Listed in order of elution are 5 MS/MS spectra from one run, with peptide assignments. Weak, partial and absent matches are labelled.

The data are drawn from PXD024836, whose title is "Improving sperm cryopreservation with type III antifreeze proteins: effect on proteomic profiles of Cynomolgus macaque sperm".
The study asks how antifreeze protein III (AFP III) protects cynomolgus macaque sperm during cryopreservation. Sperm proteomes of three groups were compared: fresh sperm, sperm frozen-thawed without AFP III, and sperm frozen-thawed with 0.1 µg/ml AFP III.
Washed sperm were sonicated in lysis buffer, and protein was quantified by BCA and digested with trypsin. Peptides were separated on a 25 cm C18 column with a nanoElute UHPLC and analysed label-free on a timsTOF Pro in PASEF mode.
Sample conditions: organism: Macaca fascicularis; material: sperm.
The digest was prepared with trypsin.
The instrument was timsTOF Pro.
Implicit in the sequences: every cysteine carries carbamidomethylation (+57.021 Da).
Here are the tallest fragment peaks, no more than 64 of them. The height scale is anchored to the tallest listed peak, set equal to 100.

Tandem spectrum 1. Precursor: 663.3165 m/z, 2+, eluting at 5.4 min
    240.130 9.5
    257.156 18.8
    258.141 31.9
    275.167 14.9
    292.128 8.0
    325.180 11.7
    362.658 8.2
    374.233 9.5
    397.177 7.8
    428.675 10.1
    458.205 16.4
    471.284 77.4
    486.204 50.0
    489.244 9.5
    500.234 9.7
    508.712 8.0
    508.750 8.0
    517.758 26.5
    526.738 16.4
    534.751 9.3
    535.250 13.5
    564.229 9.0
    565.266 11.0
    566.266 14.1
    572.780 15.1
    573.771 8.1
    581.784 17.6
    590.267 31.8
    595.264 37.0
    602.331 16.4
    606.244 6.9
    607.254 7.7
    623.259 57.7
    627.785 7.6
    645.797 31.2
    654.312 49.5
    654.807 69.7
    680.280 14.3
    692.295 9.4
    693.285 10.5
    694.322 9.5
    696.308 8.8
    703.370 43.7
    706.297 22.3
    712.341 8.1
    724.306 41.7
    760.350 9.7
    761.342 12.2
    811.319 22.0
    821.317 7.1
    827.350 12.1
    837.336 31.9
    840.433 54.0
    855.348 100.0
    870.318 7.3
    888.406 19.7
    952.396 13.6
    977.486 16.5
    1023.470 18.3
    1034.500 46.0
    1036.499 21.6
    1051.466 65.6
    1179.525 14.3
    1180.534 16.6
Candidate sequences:
1. YQGHHTMPVQK (prob. 99%)
Calculated monoisotopic mass: 1324.6346 Da; Observed mass: 1324.618 Da
Marked peaks:
    240.130 9.5 n/a
    257.156 18.8 y2-H2O+
    258.141 31.9 y2-NH3+
    275.167 14.9 y2+
    292.128 8.0 b2+
    325.180 11.7 int(PVQ)
    362.658 8.2 b6++
    374.233 9.5 y3+
    397.177 7.8 n/a
    428.675 10.1 n/a
    458.205 16.4 n/a
    471.284 77.4 y4+
    486.204 50.0 b4+
    489.244 9.5 y8++
    500.234 9.7 n/a
    508.712 8.0 n/a
    508.750 8.0 y9-H2O++
    517.758 26.5 y9++
    526.738 16.4 n/a
    534.751 9.3 n/a
    535.250 13.5 n/a
    564.229 9.0 n/a
    565.266 11.0 n/a
    566.266 14.1 n/a
    572.780 15.1 y10-H2O++
    573.771 8.1 n/a
    581.784 17.6 y10++
    590.267 31.8 b10++
    595.264 37.0 a5+
    602.331 16.4 y5+
    606.244 6.9 b5-NH3+
    607.254 7.7 n/a
    623.259 57.7 b5+
    627.785 7.6 n/a
    645.797 31.2 n/a
    654.312 49.5 prec-H2O++
    654.807 69.7 prec-NH3++
    680.280 14.3 n/a
    692.295 9.4 n/a
    693.285 10.5 n/a
    694.322 9.5 n/a
    696.308 8.8 a6+
    703.370 43.7 y6+
    706.297 22.3 b6-H2O+
    712.341 8.1 n/a
    724.306 41.7 b6+
    760.350 9.7 n/a
    761.342 12.2 n/a
    811.319 22.0 n/a
    821.317 7.1 n/a
    827.350 12.1 a7+
    837.336 31.9 b7-H2O+
    840.433 54.0 y7+
    855.348 100.0 b7+
    870.318 7.3 n/a
    888.406 19.7 n/a
    952.396 13.6 b8+
    977.486 16.5 y8+
    1023.470 18.3 a9+
    1034.500 46.0 y9+
    1036.499 21.6 n/a
    1051.466 65.6 b9+
    1179.525 14.3 b10+
    1180.534 16.6 b10+ isotope

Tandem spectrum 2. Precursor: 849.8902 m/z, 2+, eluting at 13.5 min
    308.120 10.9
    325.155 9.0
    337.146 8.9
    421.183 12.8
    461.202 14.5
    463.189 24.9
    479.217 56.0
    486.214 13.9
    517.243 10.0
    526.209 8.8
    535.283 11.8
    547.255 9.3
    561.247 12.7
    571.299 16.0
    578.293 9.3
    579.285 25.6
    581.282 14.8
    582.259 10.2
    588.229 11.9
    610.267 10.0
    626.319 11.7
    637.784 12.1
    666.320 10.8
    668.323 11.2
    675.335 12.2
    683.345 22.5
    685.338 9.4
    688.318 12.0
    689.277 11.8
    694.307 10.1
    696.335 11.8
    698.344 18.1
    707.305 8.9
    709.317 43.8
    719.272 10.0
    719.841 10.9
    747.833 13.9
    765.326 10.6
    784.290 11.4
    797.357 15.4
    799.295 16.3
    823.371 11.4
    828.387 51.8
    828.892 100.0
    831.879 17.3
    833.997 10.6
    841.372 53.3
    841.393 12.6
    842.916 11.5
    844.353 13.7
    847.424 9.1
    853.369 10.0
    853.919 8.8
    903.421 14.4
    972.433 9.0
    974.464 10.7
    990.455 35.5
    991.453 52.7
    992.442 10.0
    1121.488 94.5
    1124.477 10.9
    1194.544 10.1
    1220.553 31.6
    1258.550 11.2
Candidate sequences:
1. SGYK[+43.0058]VMSGYGGTSPHK (prob. 40%)
Observed mass: 1697.766 Da
Marked peaks:
    308.120 10.9 b3+
    325.155 9.0 n/a
    337.146 8.9 n/a
    421.183 12.8 n/a
    461.202 14.5 b4-H2O+
    463.189 24.9 n/a
    479.217 56.0 b4+
    486.214 13.9 n/a
    517.243 10.0 n/a
    526.209 8.8 n/a
    535.283 11.8 n/a
    547.255 9.3 n/a
    561.247 12.7 y11++
    571.299 16.0 n/a
    578.293 9.3 b5+
    579.285 25.6 n/a
    581.282 14.8 n/a
    582.259 10.2 n/a
    588.229 11.9 n/a
    610.267 10.0 n/a
    626.319 11.7 y6+
    637.784 12.1 n/a
    666.320 10.8 y7-NH3+
    668.323 11.2 n/a
    675.335 12.2 n/a
    683.345 22.5 y7+
    685.338 9.4 n/a
    688.318 12.0 n/a
    689.277 11.8 n/a
    694.307 10.1 n/a
    696.335 11.8 y13++
    698.344 18.1 n/a
    707.305 8.9 n/a
    709.317 43.8 b6+
    719.272 10.0 n/a
    719.841 10.9 n/a
    747.833 13.9 n/a
    765.326 10.6 n/a
    784.290 11.4 n/a
    797.357 15.4 y15-H2O++
    799.295 16.3 n/a
    823.371 11.4 n/a
    828.387 51.8 y8-H2O+
    828.892 100.0 n/a
    831.879 17.3 n/a
    833.997 10.6 n/a
    841.372 53.3 n/a
    841.393 12.6 prec-NH3++
    842.916 11.5 n/a
    844.353 13.7 n/a
    847.424 9.1 n/a
    853.369 10.0 b8+
    853.919 8.8 n/a
    903.421 14.4 y9+
    972.433 9.0 y10-H2O+
    974.464 10.7 n/a
    990.455 35.5 y10+
    991.453 52.7 n/a
    992.442 10.0 n/a
    1121.488 94.5 y11+
    1124.477 10.9 n/a
    1194.544 10.1 n/a
    1220.553 31.6 y12+
    1258.550 11.2 n/a

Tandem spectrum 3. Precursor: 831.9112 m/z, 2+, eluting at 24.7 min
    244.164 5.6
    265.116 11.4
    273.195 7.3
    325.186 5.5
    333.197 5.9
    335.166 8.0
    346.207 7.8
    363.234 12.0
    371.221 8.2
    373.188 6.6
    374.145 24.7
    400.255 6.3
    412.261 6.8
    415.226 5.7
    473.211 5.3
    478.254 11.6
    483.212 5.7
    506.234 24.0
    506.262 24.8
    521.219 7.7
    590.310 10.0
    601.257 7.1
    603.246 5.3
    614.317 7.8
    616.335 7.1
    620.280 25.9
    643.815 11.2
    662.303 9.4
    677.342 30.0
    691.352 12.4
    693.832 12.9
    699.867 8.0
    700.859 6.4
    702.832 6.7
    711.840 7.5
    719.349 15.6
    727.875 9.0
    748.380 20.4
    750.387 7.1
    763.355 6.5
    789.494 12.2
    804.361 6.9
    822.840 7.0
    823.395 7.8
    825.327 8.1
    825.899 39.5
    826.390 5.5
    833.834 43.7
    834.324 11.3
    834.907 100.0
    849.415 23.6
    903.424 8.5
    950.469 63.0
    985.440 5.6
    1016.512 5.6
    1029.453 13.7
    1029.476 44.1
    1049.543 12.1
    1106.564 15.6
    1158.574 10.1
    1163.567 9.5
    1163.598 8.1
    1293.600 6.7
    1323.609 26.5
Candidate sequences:
1. YTLQKPTCGYLYR (prob. 60%)
Observed mass: 1661.808 Da
Marked peaks:
    244.164 5.6 n/a
    265.116 11.4 b2+
    273.195 7.3 n/a
    325.186 5.5 n/a
    333.197 5.9 n/a
    335.166 8.0 n/a
    346.207 7.8 n/a
    363.234 12.0 n/a
    371.221 8.2 n/a
    373.188 6.6 n/a
    374.145 24.7 n/a
    400.255 6.3 n/a
    412.261 6.8 n/a
    415.226 5.7 n/a
    473.211 5.3 n/a
    478.254 11.6 n/a
    483.212 5.7 n/a
    506.234 24.0 y8-H2O++
    506.262 24.8 b4+
    521.219 7.7 n/a
    590.310 10.0 n/a
    601.257 7.1 n/a
    603.246 5.3 n/a
    614.317 7.8 n/a
    616.335 7.1 b5-H2O+
    620.280 25.9 n/a
    643.815 11.2 n/a
    662.303 9.4 n/a
    677.342 30.0 n/a
    691.352 12.4 y11-NH3++
    693.832 12.9 n/a
    699.867 8.0 y11++
    700.859 6.4 n/a
    702.832 6.7 n/a
    711.840 7.5 n/a
    719.349 15.6 n/a
    727.875 9.0 n/a
    748.380 20.4 n/a
    750.387 7.1 y12++
    763.355 6.5 n/a
    789.494 12.2 n/a
    804.361 6.9 n/a
    822.840 7.0 n/a
    823.395 7.8 prec-NH3++
    825.327 8.1 n/a
    825.899 39.5 n/a
    826.390 5.5 n/a
    833.834 43.7 n/a
    834.324 11.3 n/a
    834.907 100.0 n/a
    849.415 23.6 n/a
    903.424 8.5 n/a
    950.469 63.0 n/a
    985.440 5.6 n/a
    1016.512 5.6 n/a
    1029.453 13.7 n/a
    1029.476 44.1 y8+
    1049.543 12.1 n/a
    1106.564 15.6 n/a
    1158.574 10.1 n/a
    1163.567 9.5 n/a
    1163.598 8.1 n/a
    1293.600 6.7 n/a
    1323.609 26.5 n/a

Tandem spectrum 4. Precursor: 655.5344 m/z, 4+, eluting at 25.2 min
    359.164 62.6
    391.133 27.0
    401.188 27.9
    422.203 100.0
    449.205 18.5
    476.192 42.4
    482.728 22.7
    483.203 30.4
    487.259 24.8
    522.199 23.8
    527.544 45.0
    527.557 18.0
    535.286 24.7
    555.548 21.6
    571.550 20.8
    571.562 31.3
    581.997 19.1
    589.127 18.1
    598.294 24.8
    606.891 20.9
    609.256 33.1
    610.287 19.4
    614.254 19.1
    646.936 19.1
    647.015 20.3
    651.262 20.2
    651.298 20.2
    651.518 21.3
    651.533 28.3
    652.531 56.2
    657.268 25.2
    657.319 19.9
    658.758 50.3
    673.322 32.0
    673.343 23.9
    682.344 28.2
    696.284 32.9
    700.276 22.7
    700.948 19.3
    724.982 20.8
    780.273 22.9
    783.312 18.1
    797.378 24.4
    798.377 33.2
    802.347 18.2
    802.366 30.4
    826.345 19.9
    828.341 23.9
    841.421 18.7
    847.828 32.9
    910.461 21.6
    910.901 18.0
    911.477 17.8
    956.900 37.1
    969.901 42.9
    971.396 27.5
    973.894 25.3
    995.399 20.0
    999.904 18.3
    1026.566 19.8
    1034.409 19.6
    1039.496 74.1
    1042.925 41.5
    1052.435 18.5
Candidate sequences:
1. RSDKGEEQCQD[-18.0106]HQELDFISGMK (prob. 30%)
Observed mass: 2618.108 Da
Marked peaks:
    359.164 62.6 b3+
    391.133 27.0 n/a
    401.188 27.9 n/a
    422.203 100.0 y4+
    449.205 18.5 n/a
    476.192 42.4 n/a
    482.728 22.7 n/a
    483.203 30.4 n/a
    487.259 24.8 b4+
    522.199 23.8 n/a
    527.544 45.0 n/a
    527.557 18.0 b13+++
    535.286 24.7 y5+
    555.548 21.6 n/a
    571.550 20.8 n/a
    571.562 31.3 n/a
    581.997 19.1 n/a
    589.127 18.1 n/a
    598.294 24.8 n/a
    606.891 20.9 n/a
    609.256 33.1 n/a
    610.287 19.4 n/a
    614.254 19.1 n/a
    646.936 19.1 n/a
    647.015 20.3 n/a
    651.262 20.2 n/a
    651.298 20.2 n/a
    651.518 21.3 n/a
    651.533 28.3 n/a
    652.531 56.2 n/a
    657.268 25.2 n/a
    657.319 19.9 n/a
    658.758 50.3 n/a
    673.322 32.0 b6+
    673.343 23.9 n/a
    682.344 28.2 n/a
    696.284 32.9 n/a
    700.276 22.7 n/a
    700.948 19.3 n/a
    724.982 20.8 n/a
    780.273 22.9 n/a
    783.312 18.1 n/a
    797.378 24.4 y7+
    798.377 33.2 n/a
    802.347 18.2 n/a
    802.366 30.4 b7+
    826.345 19.9 n/a
    828.341 23.9 n/a
    841.421 18.7 n/a
    847.828 32.9 n/a
    910.461 21.6 y8+
    910.901 18.0 n/a
    911.477 17.8 n/a
    956.900 37.1 n/a
    969.901 42.9 n/a
    971.396 27.5 n/a
    973.894 25.3 n/a
    995.399 20.0 n/a
    999.904 18.3 n/a
    1026.566 19.8 n/a
    1034.409 19.6 b17-NH3++
    1039.496 74.1 y9+
    1042.925 41.5 b17++
    1052.435 18.5 n/a

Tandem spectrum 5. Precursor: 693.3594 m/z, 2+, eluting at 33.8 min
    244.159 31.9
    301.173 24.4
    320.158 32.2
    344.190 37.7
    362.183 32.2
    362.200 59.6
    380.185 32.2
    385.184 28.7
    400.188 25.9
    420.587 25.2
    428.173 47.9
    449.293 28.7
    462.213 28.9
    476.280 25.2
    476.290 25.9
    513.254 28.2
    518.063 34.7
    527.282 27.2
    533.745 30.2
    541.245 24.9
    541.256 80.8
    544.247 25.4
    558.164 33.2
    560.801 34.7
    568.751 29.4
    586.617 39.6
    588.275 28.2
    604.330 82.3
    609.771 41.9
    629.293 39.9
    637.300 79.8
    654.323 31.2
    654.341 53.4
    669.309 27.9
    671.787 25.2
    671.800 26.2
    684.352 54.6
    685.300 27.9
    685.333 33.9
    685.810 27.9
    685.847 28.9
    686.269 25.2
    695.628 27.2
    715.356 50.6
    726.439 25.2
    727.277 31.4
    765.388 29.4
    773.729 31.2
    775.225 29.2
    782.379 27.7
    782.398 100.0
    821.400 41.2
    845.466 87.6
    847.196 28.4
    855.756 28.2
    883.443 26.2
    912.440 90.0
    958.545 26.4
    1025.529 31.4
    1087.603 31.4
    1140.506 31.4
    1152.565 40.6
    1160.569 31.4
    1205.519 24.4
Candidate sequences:
1. QST[-18.0106]EILQELQSK (prob. 50%)
2. QS[-18.0106]TEILQELQSK (prob. 35%)
Positional isomers that this scan does not fully resolve.
Observed mass: 1384.704 Da
Marked peaks for the first candidate:
    244.159 31.9 n/a
    301.173 24.4 n/a
    320.158 32.2 n/a
    344.190 37.7 y3-H2O+
    362.183 32.2 n/a
    362.200 59.6 y3+
    380.185 32.2 n/a
    385.184 28.7 n/a
    400.188 25.9 n/a
    420.587 25.2 n/a
    428.173 47.9 b4+
    449.293 28.7 n/a
    462.213 28.9 n/a
    476.280 25.2 n/a
    476.290 25.9 n/a
    513.254 28.2 n/a
    518.063 34.7 n/a
    527.282 27.2 n/a
    533.745 30.2 n/a
    541.245 24.9 n/a
    541.256 80.8 b5+
    544.247 25.4 n/a
    558.164 33.2 n/a
    560.801 34.7 n/a
    568.751 29.4 n/a
    586.617 39.6 n/a
    588.275 28.2 n/a
    604.330 82.3 y5+
    609.771 41.9 n/a
    629.293 39.9 n/a
    637.300 79.8 n/a
    654.323 31.2 n/a
    654.341 53.4 b6+
    669.309 27.9 n/a
    671.787 25.2 n/a
    671.800 26.2 n/a
    684.352 54.6 prec-H2O++
    685.300 27.9 n/a
    685.333 33.9 n/a
    685.810 27.9 n/a
    685.847 28.9 n/a
    686.269 25.2 n/a
    695.628 27.2 n/a
    715.356 50.6 y6-NH3+
    726.439 25.2 n/a
    727.277 31.4 n/a
    765.388 29.4 n/a
    773.729 31.2 n/a
    775.225 29.2 n/a
    782.379 27.7 n/a
    782.398 100.0 b7+
    821.400 41.2 n/a
    845.466 87.6 y7+
    847.196 28.4 n/a
    855.756 28.2 n/a
    883.443 26.2 n/a
    912.440 90.0 n/a
    958.545 26.4 y8+
    1025.529 31.4 n/a
    1087.603 31.4 y9+
    1140.506 31.4 n/a
    1152.565 40.6 b10+
    1160.569 31.4 n/a
    1205.519 24.4 n/a